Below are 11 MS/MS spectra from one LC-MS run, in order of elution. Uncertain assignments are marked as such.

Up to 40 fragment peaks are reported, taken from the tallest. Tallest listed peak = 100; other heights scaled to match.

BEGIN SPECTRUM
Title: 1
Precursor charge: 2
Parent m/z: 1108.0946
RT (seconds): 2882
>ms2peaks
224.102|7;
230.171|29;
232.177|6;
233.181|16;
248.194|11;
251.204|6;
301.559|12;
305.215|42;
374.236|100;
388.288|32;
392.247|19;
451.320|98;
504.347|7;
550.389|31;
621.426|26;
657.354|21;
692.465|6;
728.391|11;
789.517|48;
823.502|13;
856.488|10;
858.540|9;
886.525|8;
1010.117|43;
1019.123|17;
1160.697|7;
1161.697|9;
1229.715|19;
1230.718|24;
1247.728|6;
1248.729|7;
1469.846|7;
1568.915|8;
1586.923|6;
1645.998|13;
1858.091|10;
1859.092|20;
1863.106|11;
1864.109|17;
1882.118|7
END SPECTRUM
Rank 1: [TMTpro]-S[Phospho]PGEAK[TMTpro]S[Phospho]PAAVK[TMTpro] via the M+1 peak (prob. 99%)
Intensity explained: 38%
Bonds covered: 5 of 11
Peak labels: 305.22 intact tag | 451.32 y1 | 550.39 y2 | 621.43 y3 | 657.35 b4-H3PO4 | 692.47 y4 | 728.39 b5-H3PO4 | 789.52 y5 | 858.54 y6-H3PO4 | 1160.70 b6-H3PO4 | 1161.70 b6-H3PO4+i

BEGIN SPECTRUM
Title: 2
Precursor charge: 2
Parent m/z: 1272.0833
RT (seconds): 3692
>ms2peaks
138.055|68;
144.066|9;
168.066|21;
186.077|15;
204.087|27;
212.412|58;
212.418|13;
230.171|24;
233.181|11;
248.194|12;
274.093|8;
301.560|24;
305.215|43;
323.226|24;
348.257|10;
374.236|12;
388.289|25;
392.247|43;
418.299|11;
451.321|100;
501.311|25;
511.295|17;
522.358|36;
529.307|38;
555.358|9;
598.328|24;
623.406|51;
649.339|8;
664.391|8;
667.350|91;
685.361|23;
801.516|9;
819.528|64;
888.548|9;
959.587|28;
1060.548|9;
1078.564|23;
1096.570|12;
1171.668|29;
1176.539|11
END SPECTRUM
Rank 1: [TMTpro]-SHSS[Phospho]PS[Phospho]LNPDAS[Phospho]PVTAK[TMTpro] (prob. 60%); alternatively [TMTpro]-SHS[Phospho]SPS[Phospho]LNPDAS[Phospho]PVTAK[TMTpro] (prob. 30%)
Same sequence; the site is what is uncertain.
Peak labels (first sequence): 305.22 intact tag | 392.25 b1 | 451.32 y1 | 501.31 a2 | 511.30 b2-H2O | 522.36 y2 | 529.31 b2 | 598.33 b3-H2O | 623.41 y3 | 685.36 b4-H3PO4 | 801.52 y5-H2O | 819.53 y5 | 888.55 y6-H3PO4 | 959.59 y7-H3PO4 | 1171.67 y9-H3PO4 | 1176.54 b8-H3PO4

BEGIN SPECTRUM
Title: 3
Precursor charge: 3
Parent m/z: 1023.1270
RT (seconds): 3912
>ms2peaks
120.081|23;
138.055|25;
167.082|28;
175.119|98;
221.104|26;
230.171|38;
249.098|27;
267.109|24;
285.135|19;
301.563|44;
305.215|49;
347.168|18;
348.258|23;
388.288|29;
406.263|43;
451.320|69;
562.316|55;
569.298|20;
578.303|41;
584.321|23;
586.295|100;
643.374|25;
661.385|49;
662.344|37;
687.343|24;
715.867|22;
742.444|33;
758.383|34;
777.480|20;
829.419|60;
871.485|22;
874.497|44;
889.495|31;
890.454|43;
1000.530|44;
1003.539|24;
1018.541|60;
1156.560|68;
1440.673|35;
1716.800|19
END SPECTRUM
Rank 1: [TMTpro]-TSS[Phospho]VVEEHFQGSAS[Phospho]PTEAATPAAGDR via the M+1 peak (prob. 65%); alternatively [TMTpro]-TS[Phospho]SVVEEHFQGSAS[Phospho]PTEAATPAAGDR via the M+1 peak (prob. 20%); alternatively [TMTpro]-TSS[Phospho]VVEEHFQGS[Phospho]ASPTEAATPAAGDR via the M+1 peak (prob. 5%)
Same sequence; the site is what is uncertain.
Peak labels (first sequence): 120.08 imm F | 175.12 y1 | 249.10 internal EH-H2O | 267.11 internal EH | 285.14 y6-NH3^2 | 305.22 intact tag | 347.17 y3 | 406.26 b1 | 562.32 b3-H3PO4 | 578.30 b8-H3PO4^2 | 586.30 y6 | 661.39 b4-H3PO4 | 687.34 y7 | 715.87 b10-H3PO4^2 | 758.38 y8 | 829.42 y9 | 889.50 b6-H3PO4 | 1018.54 b7-H3PO4 | 1156.56 y12 | 1440.67 y16-H3PO4

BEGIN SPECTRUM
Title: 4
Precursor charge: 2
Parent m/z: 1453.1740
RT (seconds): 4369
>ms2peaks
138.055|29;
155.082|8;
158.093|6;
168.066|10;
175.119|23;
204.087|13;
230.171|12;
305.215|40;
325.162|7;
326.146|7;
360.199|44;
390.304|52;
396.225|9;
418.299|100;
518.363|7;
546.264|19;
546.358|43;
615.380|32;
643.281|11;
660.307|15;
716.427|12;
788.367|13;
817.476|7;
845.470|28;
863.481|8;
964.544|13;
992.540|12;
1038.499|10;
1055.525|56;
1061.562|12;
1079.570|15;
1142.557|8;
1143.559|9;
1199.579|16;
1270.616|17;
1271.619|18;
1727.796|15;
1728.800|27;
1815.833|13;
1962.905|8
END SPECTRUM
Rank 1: [TMTpro]-LQSTEFS[Phospho]PSGSEAGSPGLQNGEGQR via the M+1 peak (prob. 55%); alternatively [TMTpro]-LQS[Phospho]TEFSPSGSEAGSPGLQNGEGQR via the M+1 peak (prob. 30%); alternatively [TMTpro]-LQST[Phospho]EFSPSGSEAGSPGLQNGEGQR via the M+1 peak (prob. 10%)
Same sequence; the site is what is uncertain.
Peak labels (first sequence): 155.08 internal PG | 158.09 y1-NH3 | 175.12 y1 | 305.22 intact tag | 360.20 y3 | 390.30 a1 | 396.23 internal PGLQ | 418.30 b1 | 518.36 a2 | 546.26 y5 | 546.36 b2 | 615.38 b3-H2O | 643.28 y6-NH3 | 660.31 y6 | 716.43 b4-H2O | 788.37 y7 | 845.47 b5-H2O | 863.48 b5 | 992.54 b6-H2O | 1038.50 y10-NH3 | 1055.53 y10 | 1079.57 b7-H3PO4 | 1142.56 y11 | 1143.56 y11+i | 1199.58 y12 | 1270.62 y13 | 1271.62 y13+i | 1727.80 y18 | 1728.80 y18+i

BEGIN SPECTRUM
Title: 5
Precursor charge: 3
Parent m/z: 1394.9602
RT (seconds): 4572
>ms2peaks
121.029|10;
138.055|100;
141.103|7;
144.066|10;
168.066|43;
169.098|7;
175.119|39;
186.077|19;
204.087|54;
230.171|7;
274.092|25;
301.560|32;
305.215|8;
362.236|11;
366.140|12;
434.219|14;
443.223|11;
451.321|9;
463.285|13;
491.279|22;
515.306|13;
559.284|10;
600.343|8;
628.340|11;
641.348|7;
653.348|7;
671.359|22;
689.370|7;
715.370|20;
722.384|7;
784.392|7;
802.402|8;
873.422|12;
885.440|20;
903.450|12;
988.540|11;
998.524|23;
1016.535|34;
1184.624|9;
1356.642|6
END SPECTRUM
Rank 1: [TMTpro]-GEHSSTLPASTPSYTSGTSPTSLSSLEEDSDSS[Phospho]PSRR via the M+1 peak (prob. 50%); alternatively [TMTpro]-GEHSSTLPASTPSYTSGTSPTSLSSLEEDS[Phospho]DSSPSRR via the M+1 peak (prob. 10%); alternatively [TMTpro]-GEHSSTLPASTPSYTSGTSPTSLSSLEEDSDS[Phospho]SPSRR via the M+1 peak (prob. 5%)
Same sequence; the site is what is uncertain.
Peak labels (first sequence): 141.10 internal PA-CO | 169.10 internal PA | 175.12 y1 | 305.22 intact tag | 362.24 b1 | 443.22 b6-H2O^2 | 463.29 a2 | 491.28 b2 | 515.31 y4 | 600.34 a3 | 628.34 b3 | 671.36 y6-H3PO4 | 715.37 b4 | 784.39 b5-H2O | 802.40 b5 | 873.42 y8-H3PO4 | 885.44 b6-H2O | 903.45 b6 | 988.54 a7 | 998.52 b7-H2O | 1016.54 b7 | 1184.62 b9

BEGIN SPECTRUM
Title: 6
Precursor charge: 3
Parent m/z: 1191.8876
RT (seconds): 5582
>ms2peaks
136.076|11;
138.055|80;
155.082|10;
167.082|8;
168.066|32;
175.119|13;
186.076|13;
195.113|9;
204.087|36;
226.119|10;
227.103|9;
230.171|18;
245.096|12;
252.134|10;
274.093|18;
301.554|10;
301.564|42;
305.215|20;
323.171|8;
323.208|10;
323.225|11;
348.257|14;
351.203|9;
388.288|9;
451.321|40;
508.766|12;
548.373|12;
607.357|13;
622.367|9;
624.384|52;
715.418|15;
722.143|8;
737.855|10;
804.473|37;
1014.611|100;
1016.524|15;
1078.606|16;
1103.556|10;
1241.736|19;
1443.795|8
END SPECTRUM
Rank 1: [TMTpro]-QRGS[Phospho]WDSQQDGSGYESDGAVPLPM[Oxidation]PGPVVR via the M+1 peak (prob. 60%)
Peak labels: 136.08 imm Y | 175.12 y1 | 252.13 internal PGP | 305.22 intact tag | 351.20 internal PGPV | 508.77 b6-H3PO4^2 | 607.36 y6-NH3 | 624.38 y6 | 715.42 b4-H3PO4 | 737.86 b10-H3PO4^2 | 804.47 y8-CH4SO | 1014.61 y10-CH4SO | 1016.52 b6-H3PO4 | 1078.61 y10 | 1103.56 b7-H3PO4 | 1241.74 y13-CH4SO | 1443.80 y15-CH4SO

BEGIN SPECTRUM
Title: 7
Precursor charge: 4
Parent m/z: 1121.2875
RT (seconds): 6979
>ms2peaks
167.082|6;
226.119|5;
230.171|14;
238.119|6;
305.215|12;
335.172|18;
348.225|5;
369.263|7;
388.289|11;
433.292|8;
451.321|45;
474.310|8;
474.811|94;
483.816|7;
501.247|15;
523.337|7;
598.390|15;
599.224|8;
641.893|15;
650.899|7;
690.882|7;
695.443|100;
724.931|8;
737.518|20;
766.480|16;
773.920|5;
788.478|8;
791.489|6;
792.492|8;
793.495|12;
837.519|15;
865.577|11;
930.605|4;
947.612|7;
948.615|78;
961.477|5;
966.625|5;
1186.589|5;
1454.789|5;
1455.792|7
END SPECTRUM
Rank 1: unidentified

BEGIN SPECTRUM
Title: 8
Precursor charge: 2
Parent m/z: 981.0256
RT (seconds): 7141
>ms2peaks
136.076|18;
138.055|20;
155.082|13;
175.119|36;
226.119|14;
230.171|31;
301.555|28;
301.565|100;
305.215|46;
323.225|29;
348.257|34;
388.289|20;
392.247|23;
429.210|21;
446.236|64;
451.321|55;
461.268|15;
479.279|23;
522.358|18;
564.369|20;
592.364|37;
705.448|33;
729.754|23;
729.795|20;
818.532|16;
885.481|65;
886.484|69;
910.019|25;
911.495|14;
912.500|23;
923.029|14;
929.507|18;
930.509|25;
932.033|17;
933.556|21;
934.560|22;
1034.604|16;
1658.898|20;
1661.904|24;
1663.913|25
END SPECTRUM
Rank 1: [TMTpro]-SSLLLDTVT[Phospho]SIPSSR via the M+1 peak (prob. 45%); alternatively [TMTpro]-SSLLLDTVTS[Phospho]IPSSR via the M+1 peak (prob. 45%); alternatively [TMTpro]-SSLLLDT[Phospho]VTSIPSSR via the M+1 peak (prob. 5%)
Same sequence; the site is what is uncertain.
Peak labels (first sequence): 175.12 y1 | 305.22 intact tag | 392.25 b1 | 429.21 y4-NH3 | 446.24 y4 | 461.27 b2-H2O | 479.28 b2 | 564.37 a3 | 592.36 b3 | 705.45 b4 | 818.53 b5 | 929.51 y9-H3PO4 | 930.51 y9-H3PO4+i | 933.56 b6 | 934.56 b6+i | 1034.60 b7

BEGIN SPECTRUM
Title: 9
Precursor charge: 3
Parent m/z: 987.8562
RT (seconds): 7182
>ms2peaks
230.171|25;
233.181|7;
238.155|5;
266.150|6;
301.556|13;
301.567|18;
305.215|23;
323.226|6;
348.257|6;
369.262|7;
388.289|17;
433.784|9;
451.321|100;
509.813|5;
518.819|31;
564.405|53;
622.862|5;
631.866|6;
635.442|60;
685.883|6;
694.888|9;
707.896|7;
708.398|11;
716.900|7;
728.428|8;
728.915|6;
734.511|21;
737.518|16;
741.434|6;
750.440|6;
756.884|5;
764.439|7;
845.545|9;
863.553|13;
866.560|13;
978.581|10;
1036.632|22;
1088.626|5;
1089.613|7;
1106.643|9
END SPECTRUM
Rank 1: [TMTpro]-K[TMTpro]ETS[Phospho]PETS[Phospho]LIQDEVALK[TMTpro] via the M+1 peak (prob. 55%); alternatively [TMTpro]-K[TMTpro]ETS[Phospho]PET[Phospho]SLIQDEVALK[TMTpro] via the M+1 peak (prob. 35%)
Same sequence; the site is what is uncertain.
Peak labels (first sequence): 305.22 intact tag | 369.26 b1^2 | 433.78 b2^2 | 451.32 y1 | 518.82 b4-H3PO4^2 | 564.41 y2 | 631.87 b6-H3PO4^2 | 635.44 y3 | 734.51 y4 | 737.52 b1 | 845.55 y5-H2O | 863.55 y5 | 866.56 b2 | 978.58 y6 | 1036.63 b4-H3PO4 | 1088.63 y7-H2O | 1089.61 y7-NH3 | 1106.64 y7

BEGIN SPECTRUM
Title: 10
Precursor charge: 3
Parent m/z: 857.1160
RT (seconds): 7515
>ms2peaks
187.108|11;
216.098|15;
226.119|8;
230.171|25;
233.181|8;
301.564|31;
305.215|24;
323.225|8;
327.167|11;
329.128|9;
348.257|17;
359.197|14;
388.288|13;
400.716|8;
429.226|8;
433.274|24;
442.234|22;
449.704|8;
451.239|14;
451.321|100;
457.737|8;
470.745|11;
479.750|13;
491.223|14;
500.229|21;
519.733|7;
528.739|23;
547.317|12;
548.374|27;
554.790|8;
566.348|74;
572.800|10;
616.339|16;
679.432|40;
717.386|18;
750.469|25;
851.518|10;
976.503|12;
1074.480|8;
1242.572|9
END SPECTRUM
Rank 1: [TMTpro]-QNS[Phospho]TTTGVSVIMNTALDK[TMTpro] via the M+1 peak (prob. 80%); alternatively [TMTpro]-QNST[Phospho]TTGVSVIMNTALDK[TMTpro] via the M+1 peak (prob. 15%)
Same sequence; the site is what is uncertain.
Peak labels (first sequence): 187.11 internal VS | 216.10 internal NT | 305.22 intact tag | 433.27 b1 | 451.32 y1 | 547.32 b2 | 566.35 y2 | 616.34 b3-H3PO4 | 679.43 y3 | 717.39 b4-H3PO4 | 750.47 y4 | 851.52 y5 | 976.50 b7-H3PO4 | 1074.48 b7 | 1242.57 b9-H2O

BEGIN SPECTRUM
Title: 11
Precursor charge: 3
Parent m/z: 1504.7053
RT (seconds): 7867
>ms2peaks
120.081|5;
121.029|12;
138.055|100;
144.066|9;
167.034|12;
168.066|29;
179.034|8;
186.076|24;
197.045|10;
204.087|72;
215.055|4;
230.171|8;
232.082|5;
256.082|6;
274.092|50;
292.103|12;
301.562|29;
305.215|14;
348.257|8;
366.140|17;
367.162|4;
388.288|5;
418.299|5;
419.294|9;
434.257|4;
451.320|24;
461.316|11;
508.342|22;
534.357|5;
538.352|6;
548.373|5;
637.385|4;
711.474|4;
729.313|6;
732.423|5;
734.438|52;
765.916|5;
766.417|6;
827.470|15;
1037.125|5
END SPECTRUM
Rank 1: [TMTpro]-RPPGDVLETFNFLENADDS[Phospho]DEEENDMIEGIPEGK[TMTpro] via the M+2 peak (prob. 55%)
Peak labels: 120.08 imm F | 305.22 intact tag | 367.16 internal PPGD | 451.32 y1 | 461.32 b1 | 508.34 y2 | 637.39 y3 | 734.44 y4 | 765.92 b11^2 | 766.42 b11^2+i | 827.47 b5

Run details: Sample origin: Mus musculus. The protease here was trypsin. Acquisition details: instrument Q Exactive HF, fragmentation HCD.